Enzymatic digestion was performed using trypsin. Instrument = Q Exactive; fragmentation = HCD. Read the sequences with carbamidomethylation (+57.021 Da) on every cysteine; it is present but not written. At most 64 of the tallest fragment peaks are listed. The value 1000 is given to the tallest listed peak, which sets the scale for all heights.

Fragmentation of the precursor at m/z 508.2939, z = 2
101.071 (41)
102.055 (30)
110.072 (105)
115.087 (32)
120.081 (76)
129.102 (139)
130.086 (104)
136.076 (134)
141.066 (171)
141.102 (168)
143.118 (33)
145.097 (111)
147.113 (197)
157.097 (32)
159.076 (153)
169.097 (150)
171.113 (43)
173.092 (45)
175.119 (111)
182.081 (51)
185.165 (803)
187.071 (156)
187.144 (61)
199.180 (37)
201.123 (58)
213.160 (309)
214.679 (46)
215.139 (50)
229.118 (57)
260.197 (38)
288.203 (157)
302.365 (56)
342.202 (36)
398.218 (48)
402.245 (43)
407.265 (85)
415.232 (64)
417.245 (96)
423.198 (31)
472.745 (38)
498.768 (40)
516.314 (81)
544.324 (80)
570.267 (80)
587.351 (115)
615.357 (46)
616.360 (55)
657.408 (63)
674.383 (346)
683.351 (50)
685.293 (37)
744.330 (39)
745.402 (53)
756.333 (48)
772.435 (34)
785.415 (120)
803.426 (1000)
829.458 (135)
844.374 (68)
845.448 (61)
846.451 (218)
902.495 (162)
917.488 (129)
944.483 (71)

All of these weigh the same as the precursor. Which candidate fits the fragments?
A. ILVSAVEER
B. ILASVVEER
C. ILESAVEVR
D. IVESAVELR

D, peptide IVESAVELR. b and y ions matched in the spectrum: 2 for A, 2 for B, 2 for C and 10 for D.

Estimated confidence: near certain, 99%
Marked peaks: 102.055: immonium E, 141.066: SA-H2O internal, 143.118: AV-CO internal, 159.076: SA internal, 171.113: AV internal, 175.119: y1, 185.165: a2, 201.123: VE-CO internal, 213.160: b2, 229.118: VE internal, 288.203: y2, 342.202: b3, 417.245: y3, 516.314: y4, 587.351: y5, 674.383: y6, 785.415: y7-H2O, 803.426: y7, 902.495: y8